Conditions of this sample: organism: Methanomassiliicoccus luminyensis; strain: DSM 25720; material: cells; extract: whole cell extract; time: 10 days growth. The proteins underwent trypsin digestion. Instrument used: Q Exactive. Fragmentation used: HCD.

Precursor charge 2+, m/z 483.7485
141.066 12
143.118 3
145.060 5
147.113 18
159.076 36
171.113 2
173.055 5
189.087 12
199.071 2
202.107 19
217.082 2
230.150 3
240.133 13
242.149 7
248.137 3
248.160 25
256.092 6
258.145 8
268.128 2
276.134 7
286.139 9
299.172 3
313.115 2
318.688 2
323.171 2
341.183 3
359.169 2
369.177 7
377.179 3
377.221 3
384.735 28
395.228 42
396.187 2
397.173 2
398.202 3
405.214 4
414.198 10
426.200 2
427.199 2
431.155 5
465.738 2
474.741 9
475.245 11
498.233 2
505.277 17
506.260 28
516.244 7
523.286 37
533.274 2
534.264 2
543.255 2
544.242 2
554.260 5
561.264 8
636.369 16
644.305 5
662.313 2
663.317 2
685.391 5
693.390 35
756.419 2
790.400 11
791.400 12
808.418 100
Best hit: GTDGIQFTK
How sure: high
Monoisotopic mass: 965.4818 Da
Source protein: Uncharacterized protein (MMINT_02650, R9T465)
Measured neutral mass: 965.482 Da
Residues the ladder does not order: G1-T2
Peak annotations:
147.11  y1
248.16  y2
395.23  y3
523.29  y4
636.37  y5
318.69  y5(2+)
693.39  y6
808.42  y7
159.08  b2
230.15  y2-H2O
377.22  y3-H2O
505.28  y4-H2O
506.26  y4-NH3
141.07  b2-H2O
256.09  b3-H2O
313.12  b4-H2O
426.20  b5-H2O
554.26  b6-H2O
474.74  prec-H2O(2+)
143.12  internal GI-CO
145.06  internal DG-CO
171.11  internal GI
173.06  internal DG
189.09  internal TD-CO
199.07  internal TD-H2O
217.08  internal TD
242.15  internal IQ
248.14  internal QF-CO
276.13  internal QF
286.14  internal DGI
299.17  internal GIQ
359.17  internal QFT-H2O
377.18  internal QFT
414.20  internal DGIQ
475.25  prec-H2O(2+) M+1